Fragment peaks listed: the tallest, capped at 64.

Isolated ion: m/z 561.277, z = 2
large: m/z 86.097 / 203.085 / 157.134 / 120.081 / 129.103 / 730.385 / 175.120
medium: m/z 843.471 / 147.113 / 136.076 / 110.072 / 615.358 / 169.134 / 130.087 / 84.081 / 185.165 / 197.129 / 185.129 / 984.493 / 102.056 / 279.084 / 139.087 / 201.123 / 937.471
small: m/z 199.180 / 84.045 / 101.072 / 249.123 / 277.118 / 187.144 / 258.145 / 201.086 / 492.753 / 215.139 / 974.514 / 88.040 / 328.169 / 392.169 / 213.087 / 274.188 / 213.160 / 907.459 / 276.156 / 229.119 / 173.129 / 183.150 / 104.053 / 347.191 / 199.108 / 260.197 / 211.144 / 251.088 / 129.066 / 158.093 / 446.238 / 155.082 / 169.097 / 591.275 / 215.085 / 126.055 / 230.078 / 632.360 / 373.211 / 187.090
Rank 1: M(ox)MLDNNLVR
Estimated probability: 90%
Next best: MM(ox)LDNNLVR (5%)
Modifications: oxidation on M1 | Molecular formula: C45H80N14O15S2 | Calculated monoisotopic mass: 1120.5369 Da | Intensity explained: 31% | Bonds covered: 6 of 8 | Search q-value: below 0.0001
Assigned peaks (best match): 86.097 imm(L/I), 88.040 imm(D), 104.053 imm(M), 158.093 y1-17, 175.120 y1, 215.085 b2-64, 251.088 a2, 274.188 y2, 279.084 b2, 328.169 b3-64, 392.169 b3, 615.358 y5, 730.385 y6, 843.471 y7, 974.514 y8

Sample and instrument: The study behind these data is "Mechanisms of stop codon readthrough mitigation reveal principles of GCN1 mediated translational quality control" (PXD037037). The study covers Caenorhabditis elegans and Homo sapiens. Proteolytic enzyme: trypsin. Peptides were fragmented with HCD and the spectra were recorded on Q Exactive HF.